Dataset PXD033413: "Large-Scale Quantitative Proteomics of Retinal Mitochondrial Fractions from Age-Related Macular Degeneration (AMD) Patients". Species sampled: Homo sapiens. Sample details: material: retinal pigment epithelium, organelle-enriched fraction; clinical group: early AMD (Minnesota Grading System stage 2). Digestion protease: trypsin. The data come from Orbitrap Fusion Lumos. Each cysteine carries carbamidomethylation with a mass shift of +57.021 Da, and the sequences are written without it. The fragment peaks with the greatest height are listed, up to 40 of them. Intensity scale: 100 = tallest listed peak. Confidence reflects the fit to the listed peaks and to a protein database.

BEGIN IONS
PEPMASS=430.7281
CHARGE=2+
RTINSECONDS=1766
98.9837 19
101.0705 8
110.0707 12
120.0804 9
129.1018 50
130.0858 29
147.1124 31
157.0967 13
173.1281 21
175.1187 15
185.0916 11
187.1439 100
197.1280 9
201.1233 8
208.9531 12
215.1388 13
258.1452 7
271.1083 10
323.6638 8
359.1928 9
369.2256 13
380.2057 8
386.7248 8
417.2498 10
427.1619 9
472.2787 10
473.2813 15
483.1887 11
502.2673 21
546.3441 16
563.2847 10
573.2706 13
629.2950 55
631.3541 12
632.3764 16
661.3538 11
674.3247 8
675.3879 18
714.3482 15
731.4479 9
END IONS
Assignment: TIPSWEK (prob. 0.80)
Observed mass: 859.442 Da
Fragment annotation: 129.10 is y1-H2O, 130.09 is y1-NH3, 147.11 is y1, 157.10 is PS-CO internal, 185.09 is PS internal, 187.14 is a2, 197.13 is b2-H2O, 215.14 is b2, 258.15 is y2-H2O, 323.66 is y5 2+, 380.21 is y6 2+, 629.30 is y5-NH3, 714.35 is b6